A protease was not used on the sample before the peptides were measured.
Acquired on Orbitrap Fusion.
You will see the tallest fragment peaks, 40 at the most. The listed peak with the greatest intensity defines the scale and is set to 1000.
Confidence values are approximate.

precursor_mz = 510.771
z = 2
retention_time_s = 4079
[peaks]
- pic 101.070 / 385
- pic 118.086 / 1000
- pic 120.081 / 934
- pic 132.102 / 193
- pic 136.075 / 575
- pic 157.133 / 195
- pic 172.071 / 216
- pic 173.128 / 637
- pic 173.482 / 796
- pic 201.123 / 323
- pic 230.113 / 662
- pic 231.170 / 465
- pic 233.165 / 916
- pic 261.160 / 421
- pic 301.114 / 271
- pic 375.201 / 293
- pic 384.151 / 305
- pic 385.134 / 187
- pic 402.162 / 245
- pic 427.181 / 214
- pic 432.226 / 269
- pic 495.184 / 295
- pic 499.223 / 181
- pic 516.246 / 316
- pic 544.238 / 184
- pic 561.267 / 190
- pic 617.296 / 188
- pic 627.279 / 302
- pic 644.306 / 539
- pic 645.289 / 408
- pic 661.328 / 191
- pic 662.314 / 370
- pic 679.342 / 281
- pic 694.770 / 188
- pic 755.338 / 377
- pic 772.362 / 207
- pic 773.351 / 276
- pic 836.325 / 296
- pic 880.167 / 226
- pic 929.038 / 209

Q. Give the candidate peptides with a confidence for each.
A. FLNGETQIV (prob. 0.99)

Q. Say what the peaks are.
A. {"118.09": "y1", "231.17": "y2", "261.16": "b2", "375.20": "b3", "432.23": "b4", "561.27": "b5", "662.31": "b6", "544.24": "b5-NH3", "644.31": "b6-H2O", "645.29": "b6-NH3", "772.36": "b7-H2O", "773.35": "b7-NH3", "233.17": "a2", "172.07": "internal NG", "230.11": "internal TQ", "301.11": "internal NGE", "402.16": "internal NGET", "101.07": "imm Q", "120.08": "imm F"}

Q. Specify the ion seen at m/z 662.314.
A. What appears at m/z 662.314 is b6, namely the first 6 residues (FLNGET), charge 1+.

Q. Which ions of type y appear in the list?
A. y1 and y2.

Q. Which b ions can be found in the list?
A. b2, b3, b4, b5 and b6.

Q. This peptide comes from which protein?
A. Calcium-dependent secretion activator 2 (CADPS2, Q86UW7), residues 129 to 137.